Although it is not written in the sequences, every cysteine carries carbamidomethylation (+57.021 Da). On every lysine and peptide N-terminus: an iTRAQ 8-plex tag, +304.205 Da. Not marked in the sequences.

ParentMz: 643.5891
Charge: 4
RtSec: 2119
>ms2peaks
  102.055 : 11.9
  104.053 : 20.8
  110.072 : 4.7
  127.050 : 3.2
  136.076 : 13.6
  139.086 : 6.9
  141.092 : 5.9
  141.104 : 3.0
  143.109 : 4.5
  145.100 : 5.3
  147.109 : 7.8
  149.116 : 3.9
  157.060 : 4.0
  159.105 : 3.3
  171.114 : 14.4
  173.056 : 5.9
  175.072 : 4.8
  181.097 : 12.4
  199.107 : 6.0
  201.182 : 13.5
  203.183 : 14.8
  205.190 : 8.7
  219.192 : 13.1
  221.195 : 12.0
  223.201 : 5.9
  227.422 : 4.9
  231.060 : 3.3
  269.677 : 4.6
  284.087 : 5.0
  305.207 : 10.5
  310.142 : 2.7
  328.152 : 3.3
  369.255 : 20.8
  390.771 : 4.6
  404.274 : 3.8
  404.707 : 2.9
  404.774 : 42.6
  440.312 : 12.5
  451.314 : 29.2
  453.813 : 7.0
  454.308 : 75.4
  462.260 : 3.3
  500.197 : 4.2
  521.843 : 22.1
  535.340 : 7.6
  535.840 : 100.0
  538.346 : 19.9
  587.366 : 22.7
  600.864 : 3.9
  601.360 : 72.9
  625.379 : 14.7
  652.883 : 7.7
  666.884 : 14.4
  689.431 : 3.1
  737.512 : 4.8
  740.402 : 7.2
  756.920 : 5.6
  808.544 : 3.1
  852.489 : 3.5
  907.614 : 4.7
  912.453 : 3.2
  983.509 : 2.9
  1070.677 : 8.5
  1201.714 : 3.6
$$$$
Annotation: 451.314 is y1+ +K | 538.346 is y2+ +S | 269.677 is y2++ | 625.379 is y3+ +S | 740.402 is y4+ +D | 912.453 is y6+ +GD | 737.512 is b1+ +K | 369.255 is b1++ | 808.544 is b2+ +A | 404.774 is b2++ | 907.614 is b3+ +V | 454.308 is b3++ | 1070.677 is b4+ +Y | 535.840 is b4++ | 1201.714 is b5+ +M | 601.360 is b5++ | 666.884 is b6++ +M | 756.920 is b8-H2O++ | 157.060 is internal SS-H2O | 173.056 is internal GD | 175.072 is internal SS | 181.097 is internal PT-H2O | 199.107 is internal PT | 231.060 is internal DD | 500.197 is internal PTEGD | 102.055 is imm E | 104.053 is imm M | 136.076 is imm Y
Peptide candidates:
1) KAVYMMPTEGDDSSK, 99%
Molecular formula: C90[13C]21H183N26[15N]3O35S2
Calculated monoisotopic mass: 2570.3488 Da
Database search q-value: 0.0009
Precursor neutral mass: 2570.327 Da

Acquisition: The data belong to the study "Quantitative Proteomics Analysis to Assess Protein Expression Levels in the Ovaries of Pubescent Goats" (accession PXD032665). The biological source of the sample is Capra hircus. The sample: strain: Anhui white goat; material: ovary; itraq mix: prepubertal and pubertal ovaries. The sample was digested using trypsin. Spectra were acquired on Q Exactive HF.